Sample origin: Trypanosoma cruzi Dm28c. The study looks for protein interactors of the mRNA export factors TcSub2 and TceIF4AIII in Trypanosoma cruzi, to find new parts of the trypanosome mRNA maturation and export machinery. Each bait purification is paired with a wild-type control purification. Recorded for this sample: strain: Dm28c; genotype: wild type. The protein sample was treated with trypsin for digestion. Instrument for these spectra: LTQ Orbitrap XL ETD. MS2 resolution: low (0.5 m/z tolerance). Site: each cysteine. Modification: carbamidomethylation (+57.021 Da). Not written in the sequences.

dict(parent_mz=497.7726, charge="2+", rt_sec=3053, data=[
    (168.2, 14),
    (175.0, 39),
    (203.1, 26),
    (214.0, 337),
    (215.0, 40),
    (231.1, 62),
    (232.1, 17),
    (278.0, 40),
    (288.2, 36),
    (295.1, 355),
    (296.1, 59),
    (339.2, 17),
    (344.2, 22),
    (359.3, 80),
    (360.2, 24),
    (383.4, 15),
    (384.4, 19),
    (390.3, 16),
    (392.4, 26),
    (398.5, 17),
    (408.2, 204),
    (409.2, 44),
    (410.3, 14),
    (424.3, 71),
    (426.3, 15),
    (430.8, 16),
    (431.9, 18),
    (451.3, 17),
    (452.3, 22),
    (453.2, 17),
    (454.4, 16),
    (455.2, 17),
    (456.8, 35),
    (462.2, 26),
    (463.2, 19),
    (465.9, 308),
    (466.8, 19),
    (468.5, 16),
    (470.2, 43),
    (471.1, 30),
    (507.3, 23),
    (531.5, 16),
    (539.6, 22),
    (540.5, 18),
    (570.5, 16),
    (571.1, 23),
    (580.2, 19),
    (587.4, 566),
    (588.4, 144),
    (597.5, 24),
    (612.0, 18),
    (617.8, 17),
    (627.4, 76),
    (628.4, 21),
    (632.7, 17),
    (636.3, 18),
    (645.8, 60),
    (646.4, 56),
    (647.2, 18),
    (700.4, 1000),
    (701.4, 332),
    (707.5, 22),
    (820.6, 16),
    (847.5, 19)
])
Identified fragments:
175.0	y1
288.2	y2
359.3	y3
587.4	y5
700.4	y6
424.3	y7 2+
295.1	b2
408.2	b3
507.3	b4
707.5	b6
470.2	y4-H2O
360.2	y3 13C
409.2	b3 13C
588.4	y5 13C
701.4	y6 13C
Putative peptide: FM[Oxidation]IVEALR (confidence 0.99)
Modified residues: oxidation on M2
Monoisotopic mass: 993.5317 Da
Precursor error: -1.1 ppm
Backbone bonds with an ion: 7 of 7
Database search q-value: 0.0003
Order taken from the database: none